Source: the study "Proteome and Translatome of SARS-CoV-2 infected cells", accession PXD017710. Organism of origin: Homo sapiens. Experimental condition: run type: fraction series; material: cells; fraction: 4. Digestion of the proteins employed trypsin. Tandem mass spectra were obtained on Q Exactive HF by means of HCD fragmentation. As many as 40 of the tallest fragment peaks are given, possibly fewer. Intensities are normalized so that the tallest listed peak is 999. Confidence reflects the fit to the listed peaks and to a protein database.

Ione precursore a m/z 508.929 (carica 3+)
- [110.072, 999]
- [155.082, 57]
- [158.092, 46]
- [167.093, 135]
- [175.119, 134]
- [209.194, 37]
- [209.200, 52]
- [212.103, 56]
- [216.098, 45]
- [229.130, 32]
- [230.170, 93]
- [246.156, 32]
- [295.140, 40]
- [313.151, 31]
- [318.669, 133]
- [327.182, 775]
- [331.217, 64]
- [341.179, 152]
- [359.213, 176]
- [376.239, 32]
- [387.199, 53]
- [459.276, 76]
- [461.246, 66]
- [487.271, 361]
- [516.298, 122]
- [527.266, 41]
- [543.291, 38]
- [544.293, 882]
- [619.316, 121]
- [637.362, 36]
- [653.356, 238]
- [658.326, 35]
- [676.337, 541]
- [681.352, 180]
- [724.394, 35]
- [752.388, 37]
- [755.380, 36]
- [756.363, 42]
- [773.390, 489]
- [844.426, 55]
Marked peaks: 110.072 is Imm-H, 155.082 is int(PG), 158.092 is y1-NH3+, 175.119 is y1+, 212.103 is int(PGG), 216.098 is int(SQ), 229.130 is y2-NH3+, 230.170 is tag ion, 246.156 is y2+, 313.151 is int(PGGT), 331.217 is a1+, 341.179 is b4++, 359.213 is b1+, 387.199 is y8++, 459.276 is a2+, 461.246 is y4+, 487.271 is b2+, 516.298 is a3+, 527.266 is b3-NH3+, 544.293 is b3+, 619.316 is y6+, 653.356 is a4+, 658.326 is y7-H2O+, 676.337 is y7+, 681.352 is b4+, 724.394 is a5+, 752.388 is b5+, 755.380 is y8-H2O+, 756.363 is y8-NH3+, 773.390 is y8+, 844.426 is y9+
Proposed peptide: [TMT6plex]-EQGHAPGGTSQAR
P(correct): 0.99
Mods: a TMT 6/10/11-plex tag on the N-terminus | Molecular formula: C59[13C]4H102N21[15N]O22 | Matched intensity: 81% | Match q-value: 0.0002 | Species: Homo sapiens